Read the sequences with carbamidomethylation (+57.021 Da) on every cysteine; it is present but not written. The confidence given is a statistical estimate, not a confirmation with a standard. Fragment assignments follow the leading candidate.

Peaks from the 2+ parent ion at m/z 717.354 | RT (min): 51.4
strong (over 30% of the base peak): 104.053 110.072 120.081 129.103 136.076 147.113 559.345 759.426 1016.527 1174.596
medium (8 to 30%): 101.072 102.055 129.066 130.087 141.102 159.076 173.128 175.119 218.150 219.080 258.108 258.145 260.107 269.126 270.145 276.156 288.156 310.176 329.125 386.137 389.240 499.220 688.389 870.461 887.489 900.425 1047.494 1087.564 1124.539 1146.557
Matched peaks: 147.113 = y1 | 276.156 = y2 | 389.240 = y3 | 559.345 = y5 | 688.389 = y6 | 759.426 = y7 | 887.489 = y8 | 1016.527 = y9 | 1087.564 = y10 | 1174.596 = y11 | 129.066 = b2 | 260.107 = b3 | 129.103 = y1-H2O | 130.087 = y1-NH3 | 258.145 = y2-H2O | 870.461 = y8-NH3 | 329.125 = b4-H2O | 101.072 = a2 | 159.076 = SA internal | 219.080 = MS internal | 258.108 = EQ internal | 102.055 = E immonium | 104.053 = M immonium
Candidates: {"AGMSAEQAQ[Deamidated]GLLEK": 0.99}
Formula: C59H100N16O23S
Theoretical neutral mass: 1432.6868 Da
Taxon: Homo sapiens
Precursor neutral mass: 1432.693 Da

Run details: Species: Homo sapiens. Recorded for this sample: material: liver tissue; method: LC-MS/MS, Q Exactive HF. The protein sample was treated with trypsin for digestion. Fragmented using HCD.